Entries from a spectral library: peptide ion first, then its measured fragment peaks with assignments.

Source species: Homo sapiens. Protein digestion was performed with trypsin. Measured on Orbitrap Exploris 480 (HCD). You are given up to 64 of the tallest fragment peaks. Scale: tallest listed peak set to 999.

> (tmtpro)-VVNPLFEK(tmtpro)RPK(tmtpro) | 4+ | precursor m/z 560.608
110.071/864;
112.087/139 imm R-NH3;
115.087/110;
120.081/483 imm F;
136.076/668;
144.079/152;
150.099/142;
166.053/142;
175.119/586;
183.149/137;
214.119/137;
230.170/731;
232.177/151;
233.181/295;
305.215/999 intact tag;
323.225/192;
376.288/348 a1;
388.288/516;
404.284/777 b1;
418.299/288;
433.273/232;
451.320/596 y1;
461.305/119;
503.351/481 b2;
531.383/191;
548.372/564 y2;
562.317/506;
589.398/114 a3;
617.394/972 b3;
637.364/120;
675.399/309;
693.764/131;
694.424/111;
694.767/198;
695.101/286;
762.452/108;
762.951/124;
812.015/139 y8^2;
919.060/151;
959.063/122;
959.572/188;
960.574/322;
963.083/216;
964.574/161;
965.089/284;
966.077/130;
1371.775/122;
1462.892/176;
1465.872/133;
1466.877/194;
1467.882/261;
1468.909/186;
1581.948/134;
1675.970/119;
1681.014/137;
1756.013/112;
1756.978/157;
1759.006/212;
1767.994/154;
1769.039/133;
1771.013/187;
1772.050/138;
1774.020/261;
1777.017/135
Conf.: 99%

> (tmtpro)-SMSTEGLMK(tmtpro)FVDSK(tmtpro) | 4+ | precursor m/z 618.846
110.071/344;
120.081/999 imm F;
136.076/383;
143.118/87;
159.092/81;
166.966/57;
175.119/345;
179.170/85;
183.149/62;
187.072/106;
187.109/70;
201.124/67;
213.088/71;
219.149/86;
226.668/83;
230.170/363;
232.141/61;
233.180/222;
303.178/73;
305.215/939 intact tag;
323.226/124;
332.198/68;
338.177/93;
342.167/87;
348.256/80;
376.252/184;
388.288/768;
392.247/196 b1;
404.283/190;
405.315/73;
418.297/102;
451.320/714 y1;
456.248/58;
461.304/222;
489.335/210;
505.330/157;
523.288/167 b2;
532.342/64;
538.352/360 y2;
548.375/104;
550.298/106;
564.350/254;
564.404/72;
576.334/61;
591.339/91;
591.382/214;
592.309/97 b3-H2O;
601.365/74;
610.319/239 b3;
649.365/141;
653.379/424 y3;
666.917/67;
693.358/169 b4-H2O;
711.366/146 b4;
711.417/66 internal MK(tmtpro)F;
752.449/110 y4;
787.932/118;
840.411/119 b5;
847.496/62;
897.430/603 b6;
1010.515/93 b7;
1081.607/72;
2386.318/65;
2469.146/91
Conf.: 99%

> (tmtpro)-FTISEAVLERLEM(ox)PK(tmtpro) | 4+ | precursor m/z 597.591
110.071/124;
120.081/318 imm F;
136.076/111;
143.118/97;
175.119/128;
183.113/115;
189.087/100 internal SE-CO;
199.072/121 internal SE-H2O;
201.087/92 internal EA;
217.082/267 internal SE;
228.135/72;
229.118/84;
230.170/150;
233.180/64;
262.151/66;
274.690/117 y2^2;
288.119/98 internal SEA;
305.214/254 intact tag;
362.236/139;
368.222/78;
388.289/72;
424.288/127 a1;
451.320/330 y1;
452.283/521 b1;
475.320/440;
477.243/129;
509.305/132;
525.334/117 a2;
535.320/288 b2-H2O;
546.356/78;
548.373/448 y2;
553.330/999 b2;
579.843/113 y7-CH4SO^2;
588.404/362;
590.324/71;
611.843/153 y7^2;
633.397/175;
636.385/378 y8-CH4SO^2;
638.420/115 a3;
641.363/80;
646.411/66;
648.404/124 b3-H2O;
661.361/148;
666.414/386 b3;
668.384/212 y8^2;
685.920/135 y9-CH4SO^2;
688.433/71;
716.462/194;
717.919/107 y9^2;
721.437/185;
735.436/316 b4-H2O;
746.481/74;
748.490/84;
753.447/217 b4;
776.391/79;
785.959/85;
829.474/100;
833.411/328;
844.521/82;
864.481/69 b5-H2O;
882.487/175 b5;
953.524/187 b6;
1116.647/93;
1210.697/78
Conf.: 99%

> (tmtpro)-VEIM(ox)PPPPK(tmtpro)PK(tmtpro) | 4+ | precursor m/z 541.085
110.071/810;
120.081/578;
136.076/219;
153.066/60;
158.093/64;
167.118/95;
175.119/248;
185.092/71;
195.113/107;
199.108/60;
227.103/89;
230.170/322;
232.177/90;
233.181/145;
273.682/85;
305.215/563 intact tag;
323.225/183;
369.263/85;
376.288/138 a1;
385.231/74;
388.288/329;
390.304/107;
392.266/120 y5^3;
404.283/358 b1;
418.299/420;
420.242/72;
421.257/68;
426.302/92;
442.273/88;
451.320/888 y1;
461.305/160;
505.331/81 a2;
517.368/99;
519.311/61;
530.362/101 y2-H2O;
533.325/999 b2;
539.368/193 y4^2;
546.357/356;
548.373/371 y2;
564.404/66;
587.894/435 y5^2;
598.390/257;
617.394/226;
618.418/107 a3;
627.415/89 internal PPK(tmtpro);
630.452/63;
636.419/171 y6^2;
646.409/818 b3;
669.425/232;
686.414/94;
697.391/66;
704.427/124;
729.450/83 b4-CH4SO;
787.462/146;
793.444/158 b4;
805.475/68;
920.624/112;
924.643/65;
925.648/91;
926.644/100;
1014.644/102;
1017.655/64;
1019.664/91;
1174.781/64 y5
Conf.: 99%

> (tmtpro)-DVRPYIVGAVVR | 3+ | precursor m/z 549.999
110.071/353;
112.087/203 imm R-NH3;
115.087/178;
116.071/102;
120.081/176;
136.076/170 imm Y;
142.098/82;
158.093/165 y1-NH3;
159.092/49;
173.129/73;
175.119/886 y1;
185.104/77;
201.124/51;
228.134/91 internal VGA;
230.171/151;
233.129/154 internal PY-CO;
233.180/64;
239.150/369;
256.177/146 y2-H2O;
257.161/130 y2-NH3;
261.124/178 internal PY;
274.187/51 y2;
305.215/196 intact tag;
323.225/96;
327.203/60 internal VGAV;
348.257/51;
374.208/87 internal PYI;
378.222/47 b4-NH3^2;
388.288/77;
418.299/79;
420.242/567 b1;
451.320/308;
490.295/107;
501.315/184 y5;
519.311/71 b2;
536.337/49;
548.373/65;
556.832/87 y10-NH3^2;
565.345/49 y10^2;
600.382/255 y6;
602.855/111 b8^2;
614.880/925 y11^2;
624.375/90;
638.373/161 b9^2;
658.384/156 b3-NH3;
713.468/189 y7;
743.927/62;
744.430/124;
746.436/95;
746.938/136;
747.440/147;
785.467/59;
828.509/73;
856.504/92;
876.531/132 y8;
918.500/51 b5-NH3;
927.577/124;
937.517/92;
941.531/91;
942.535/106;
955.574/97;
973.583/999 y9;
1026.646/104;
1112.658/79 y10-NH3
Conf.: 99%